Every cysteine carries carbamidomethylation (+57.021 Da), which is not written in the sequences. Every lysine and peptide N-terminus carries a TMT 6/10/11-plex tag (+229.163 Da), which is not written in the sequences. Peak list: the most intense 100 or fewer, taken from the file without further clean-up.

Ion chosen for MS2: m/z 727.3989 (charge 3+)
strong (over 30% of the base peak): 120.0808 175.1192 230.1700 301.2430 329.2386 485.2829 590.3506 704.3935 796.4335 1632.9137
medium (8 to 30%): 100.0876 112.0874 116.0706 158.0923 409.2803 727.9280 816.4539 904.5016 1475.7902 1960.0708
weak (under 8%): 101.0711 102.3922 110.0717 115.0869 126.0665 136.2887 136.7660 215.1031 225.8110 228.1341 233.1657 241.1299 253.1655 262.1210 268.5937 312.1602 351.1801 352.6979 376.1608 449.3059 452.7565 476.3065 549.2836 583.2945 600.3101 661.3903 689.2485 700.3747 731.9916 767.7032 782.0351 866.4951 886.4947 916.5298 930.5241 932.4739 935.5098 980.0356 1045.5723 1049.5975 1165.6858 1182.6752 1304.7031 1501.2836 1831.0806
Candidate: VFNNISFLRPVDVQM[Oxidation]R (90%)
Mods: oxidation on M15
Precursor mass error: -1.2 ppm
Matched intensity: 65%
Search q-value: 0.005
Protein match: Serine/threonine-protein kinase TBK1 (TBK1, Q9UHD2)
Protein positions: 39-54
Organism: Homo sapiens
Precursor neutral mass: 2179.175 Da
Stretches of unproven order: I5-S6, F7-D12, V13-M15
What each peak is:
175.1192  y1
549.2836  y4
329.2386  b1
476.3065  b2
590.3506  b3
704.3935  b4
904.5016  b6
816.4539  b12(2+)
158.0923  y1-17
485.2829  y4-64
600.3101  y5-64
796.4335  y7-64
886.4947  b6-18
301.2430  a1
376.1608  int FNN
101.0711  immonium Q
112.0874  immonium R-17
120.0808  immonium F
230.1700  intact tag

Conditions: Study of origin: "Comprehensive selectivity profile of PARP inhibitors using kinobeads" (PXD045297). Species: Homo sapiens. The sample: material: lysate mix of HEK293, K-562, HepG2 cells and placenta; method: kinobeads pull-down, TMT labelled. Digestion protease: trypsin.